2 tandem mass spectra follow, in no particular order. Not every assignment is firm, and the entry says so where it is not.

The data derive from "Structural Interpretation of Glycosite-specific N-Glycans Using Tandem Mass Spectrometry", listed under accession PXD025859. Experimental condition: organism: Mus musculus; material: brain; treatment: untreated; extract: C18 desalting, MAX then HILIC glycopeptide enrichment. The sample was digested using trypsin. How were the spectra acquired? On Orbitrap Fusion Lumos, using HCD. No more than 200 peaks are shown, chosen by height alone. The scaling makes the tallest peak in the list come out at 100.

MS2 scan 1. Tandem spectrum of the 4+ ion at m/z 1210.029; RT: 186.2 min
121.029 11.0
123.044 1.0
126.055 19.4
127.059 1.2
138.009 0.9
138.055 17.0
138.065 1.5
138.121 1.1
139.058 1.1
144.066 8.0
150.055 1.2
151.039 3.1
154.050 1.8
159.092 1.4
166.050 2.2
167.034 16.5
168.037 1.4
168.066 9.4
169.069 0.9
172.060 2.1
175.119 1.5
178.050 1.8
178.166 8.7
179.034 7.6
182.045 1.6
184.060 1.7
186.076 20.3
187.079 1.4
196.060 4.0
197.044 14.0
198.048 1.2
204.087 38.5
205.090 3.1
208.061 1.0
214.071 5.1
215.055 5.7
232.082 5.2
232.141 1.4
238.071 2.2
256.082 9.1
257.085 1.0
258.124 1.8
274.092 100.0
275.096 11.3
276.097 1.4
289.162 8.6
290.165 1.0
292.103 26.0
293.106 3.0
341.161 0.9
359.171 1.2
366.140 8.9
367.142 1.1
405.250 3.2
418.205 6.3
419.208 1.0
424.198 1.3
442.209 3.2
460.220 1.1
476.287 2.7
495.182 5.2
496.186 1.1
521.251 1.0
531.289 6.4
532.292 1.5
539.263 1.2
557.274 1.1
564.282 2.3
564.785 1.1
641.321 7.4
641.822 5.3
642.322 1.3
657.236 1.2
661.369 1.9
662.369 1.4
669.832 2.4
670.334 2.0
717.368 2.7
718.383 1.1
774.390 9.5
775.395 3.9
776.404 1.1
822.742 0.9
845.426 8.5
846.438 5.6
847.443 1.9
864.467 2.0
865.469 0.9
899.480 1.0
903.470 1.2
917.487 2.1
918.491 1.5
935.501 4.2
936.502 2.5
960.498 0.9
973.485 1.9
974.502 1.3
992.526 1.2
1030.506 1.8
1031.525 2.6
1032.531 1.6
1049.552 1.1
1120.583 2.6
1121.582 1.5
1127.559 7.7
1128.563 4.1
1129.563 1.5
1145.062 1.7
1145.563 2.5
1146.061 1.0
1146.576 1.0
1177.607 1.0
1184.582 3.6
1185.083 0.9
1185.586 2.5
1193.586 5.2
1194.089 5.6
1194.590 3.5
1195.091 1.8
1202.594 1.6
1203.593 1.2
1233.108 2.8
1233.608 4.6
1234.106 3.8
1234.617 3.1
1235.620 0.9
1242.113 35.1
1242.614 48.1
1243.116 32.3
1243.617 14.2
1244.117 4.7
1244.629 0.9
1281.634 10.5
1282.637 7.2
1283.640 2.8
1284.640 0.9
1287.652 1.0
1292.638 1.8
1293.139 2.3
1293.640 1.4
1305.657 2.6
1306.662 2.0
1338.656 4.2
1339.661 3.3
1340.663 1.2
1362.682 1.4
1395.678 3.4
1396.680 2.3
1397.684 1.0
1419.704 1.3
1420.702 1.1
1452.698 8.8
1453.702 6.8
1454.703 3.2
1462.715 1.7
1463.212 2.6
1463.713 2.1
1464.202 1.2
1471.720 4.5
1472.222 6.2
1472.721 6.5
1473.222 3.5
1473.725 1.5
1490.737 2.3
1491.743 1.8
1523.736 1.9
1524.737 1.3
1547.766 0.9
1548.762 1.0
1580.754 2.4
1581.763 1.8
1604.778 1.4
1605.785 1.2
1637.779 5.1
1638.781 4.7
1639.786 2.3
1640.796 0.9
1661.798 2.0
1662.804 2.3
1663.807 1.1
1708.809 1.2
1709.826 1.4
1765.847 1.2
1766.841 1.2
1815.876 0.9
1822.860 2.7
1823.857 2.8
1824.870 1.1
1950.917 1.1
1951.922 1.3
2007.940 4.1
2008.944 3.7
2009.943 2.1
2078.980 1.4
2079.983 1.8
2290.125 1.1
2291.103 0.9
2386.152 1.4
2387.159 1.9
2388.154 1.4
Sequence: WATTPPPLAGGAGGAGGAGGGPGPGQAGWLEGGR plus O-linked sugar of composition HexNAc2Hex2NeuAc4 (+1894.646 Da), site not determined - 90%
Fragment assignments:
175.119 → y(1) +R
232.141 → y(2) +G
289.162 → y(3) +G
418.205 → y(4) +E
531.289 → y(5) +L
717.368 → y(6) +W
774.390 → y(7) +G
845.426 → y(8) +A
973.485 → y(9) +Q
1030.506 → y(10) +G
1127.559 → y(11) +P
564.282 → y(11)++
1184.582 → y(12) +G
1281.634 → y(13) +P
641.321 → y(13)++
1338.656 → y(14) +G
669.832 → y(14)++
1395.678 → y(15) +G
1452.698 → y(16) +G
1523.736 → y(17) +A
1580.754 → y(18) +G
1637.779 → y(19) +G
1708.809 → y(20) +A
1765.847 → y(21) +G
1822.860 → y(22) +G
1950.917 → y(24) +GA
2007.940 → y(25) +G
2078.980 → y(26) +A
1145.062 → y(28)++ +PL
2386.152 → y(29) +P
1193.586 → y(29)++
1242.113 → y(30)++ +P
1292.638 → y(31)++ +T
258.124 → b(2) +WA
359.171 → b(3) +T
460.220 → b(4) +T
557.274 → b(5) +P
864.467 → b(8) +PPL
935.501 → b(9) +A
992.526 → b(10) +G
1049.552 → b(11) +G
1120.583 → b(12) +A
1177.607 → b(13) +G
1305.657 → b(15) +GA
1362.682 → b(16) +G
1419.704 → b(17) +G
1490.737 → b(18) +A
1604.778 → b(20) +GG
1661.798 → b(21) +G
1233.108 → y(30)-H2O++
442.209 → b(4)-H2O
539.263 → b(5)-H2O
917.487 → b(9)-H2O
974.502 → b(10)-H2O
1031.525 → b(11)-H2O
138.055 → HexNAc fragment oxonium
144.066 → HexNAc fragment oxonium
168.066 → HexNAc-2H2O oxonium
186.076 → HexNAc-H2O oxonium
204.087 → HexNAc oxonium
274.092 → NeuAc-H2O oxonium
292.103 → NeuAc oxonium
366.140 → HexHexNAc oxonium
657.236 → HexHexNAcNeuAc oxonium
1471.720 → Y0++
405.250 → internal-PPPL
476.287 → internal-PPPLA
159.092 → imm. W
139.058 → HexNAc fragment oxonium iso1
169.069 → HexNAc-2H2O oxonium iso1
187.079 → HexNAc-H2O oxonium iso1
205.090 → HexNAc oxonium iso1
275.096 → NeuAc-H2O oxonium iso1
276.097 → NeuAc-H2O oxonium iso2
290.165 → y(3) iso1
293.106 → NeuAc oxonium iso1
367.142 → HexHexNAc oxonium iso1
419.208 → y(4) iso1
532.292 → y(5) iso1
564.785 → y(11)++ iso1
641.822 → y(13)++ iso1
642.322 → y(13)++ iso2
670.334 → y(14)++ iso1
775.395 → y(7) iso1
776.404 → y(7) iso2
865.469 → b(8) iso1
918.491 → b(9)-H2O iso1
936.502 → b(9) iso1
1032.531 → b(11)-H2O iso1
1121.582 → b(12) iso1
1128.563 → y(11) iso1
1129.563 → y(11) iso2
1145.563 → y(28)++ iso1
1146.061 → y(28)++ iso2
1185.586 → y(12) iso1
1194.089 → y(29)++ iso1
1194.590 → y(29)++ iso2
1195.091 → y(29)++ iso3
1233.608 → y(30)-H2O++ iso1
1234.106 → y(30)-H2O++ iso2
1234.617 → y(30)-H2O++ iso3
1242.614 → y(30)++ iso1
1243.116 → y(30)++ iso2
1243.617 → y(30)++ iso3
1282.637 → y(13) iso1
1283.640 → y(13) iso2
1284.640 → y(13) iso3
1293.139 → y(31)++ iso1
1293.640 → y(31)++ iso2
1306.662 → b(15) iso1
1339.661 → y(14) iso1
1340.663 → y(14) iso2
1396.680 → y(15) iso1
1397.684 → y(15) iso2
1420.702 → b(17) iso1
1453.702 → y(16) iso1
1454.703 → y(16) iso2
1472.222 → Y0++ iso1
1472.721 → Y0++ iso2
1473.222 → Y0++ iso3
1491.743 → b(18) iso1
1524.737 → y(17) iso1
1581.763 → y(18) iso1
1605.785 → b(20) iso1
1638.781 → y(19) iso1
1639.786 → y(19) iso2
1640.796 → y(19) iso3
1662.804 → b(21) iso1
1663.807 → b(21) iso2
1709.826 → y(20) iso1
1766.841 → y(21) iso1
1823.857 → y(22) iso1
1824.870 → y(22) iso2
1951.922 → y(24) iso1
2008.944 → y(25) iso1
2009.943 → y(25) iso2
2079.983 → y(26) iso1
2387.159 → y(29) iso1
2388.154 → y(29) iso2

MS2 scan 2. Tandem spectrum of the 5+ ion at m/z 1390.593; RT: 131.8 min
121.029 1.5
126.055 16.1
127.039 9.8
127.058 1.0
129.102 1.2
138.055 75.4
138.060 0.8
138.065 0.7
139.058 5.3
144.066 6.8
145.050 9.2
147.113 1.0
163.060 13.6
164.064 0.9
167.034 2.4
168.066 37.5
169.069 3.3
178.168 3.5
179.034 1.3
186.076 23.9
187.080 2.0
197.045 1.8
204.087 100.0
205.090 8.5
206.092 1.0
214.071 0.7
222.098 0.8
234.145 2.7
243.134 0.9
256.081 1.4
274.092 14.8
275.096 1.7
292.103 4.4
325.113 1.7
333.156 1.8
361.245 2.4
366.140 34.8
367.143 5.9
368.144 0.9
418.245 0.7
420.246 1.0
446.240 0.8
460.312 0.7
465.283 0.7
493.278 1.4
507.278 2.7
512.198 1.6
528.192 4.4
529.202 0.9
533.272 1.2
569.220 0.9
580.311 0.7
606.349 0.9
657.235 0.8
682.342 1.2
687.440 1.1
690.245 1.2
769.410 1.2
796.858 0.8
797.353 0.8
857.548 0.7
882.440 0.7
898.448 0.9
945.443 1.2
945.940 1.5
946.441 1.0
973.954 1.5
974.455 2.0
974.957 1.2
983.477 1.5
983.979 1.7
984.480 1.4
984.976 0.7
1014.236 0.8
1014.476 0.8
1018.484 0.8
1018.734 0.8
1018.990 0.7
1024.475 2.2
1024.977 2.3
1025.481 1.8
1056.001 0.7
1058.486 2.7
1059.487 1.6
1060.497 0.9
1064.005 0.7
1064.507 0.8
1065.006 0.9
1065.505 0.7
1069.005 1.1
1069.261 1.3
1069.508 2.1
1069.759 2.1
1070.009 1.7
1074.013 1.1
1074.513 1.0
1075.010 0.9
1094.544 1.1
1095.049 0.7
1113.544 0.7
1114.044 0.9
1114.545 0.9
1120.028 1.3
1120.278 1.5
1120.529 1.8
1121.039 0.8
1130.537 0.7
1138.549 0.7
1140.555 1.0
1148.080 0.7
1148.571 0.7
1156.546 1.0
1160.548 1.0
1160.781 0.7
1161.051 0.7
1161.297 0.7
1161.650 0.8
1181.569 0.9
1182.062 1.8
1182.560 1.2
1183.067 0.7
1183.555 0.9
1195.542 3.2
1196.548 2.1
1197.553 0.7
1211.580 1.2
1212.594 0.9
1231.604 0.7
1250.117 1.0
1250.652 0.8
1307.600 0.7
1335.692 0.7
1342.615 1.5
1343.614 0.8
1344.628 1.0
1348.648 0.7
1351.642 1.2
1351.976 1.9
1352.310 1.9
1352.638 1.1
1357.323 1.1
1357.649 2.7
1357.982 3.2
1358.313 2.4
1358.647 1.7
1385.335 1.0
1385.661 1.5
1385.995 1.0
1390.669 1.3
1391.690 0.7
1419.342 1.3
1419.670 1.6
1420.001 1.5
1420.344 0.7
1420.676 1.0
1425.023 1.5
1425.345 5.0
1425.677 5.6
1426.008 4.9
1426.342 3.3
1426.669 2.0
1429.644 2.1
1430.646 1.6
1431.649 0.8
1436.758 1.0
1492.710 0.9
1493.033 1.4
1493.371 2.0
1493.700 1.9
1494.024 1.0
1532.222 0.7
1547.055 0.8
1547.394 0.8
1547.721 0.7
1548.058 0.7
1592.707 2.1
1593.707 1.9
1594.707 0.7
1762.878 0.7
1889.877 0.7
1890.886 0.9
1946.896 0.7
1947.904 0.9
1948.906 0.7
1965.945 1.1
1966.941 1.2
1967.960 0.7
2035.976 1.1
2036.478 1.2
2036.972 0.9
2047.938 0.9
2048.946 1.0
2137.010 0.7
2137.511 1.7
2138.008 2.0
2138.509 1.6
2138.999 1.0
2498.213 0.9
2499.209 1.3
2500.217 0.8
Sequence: unidentified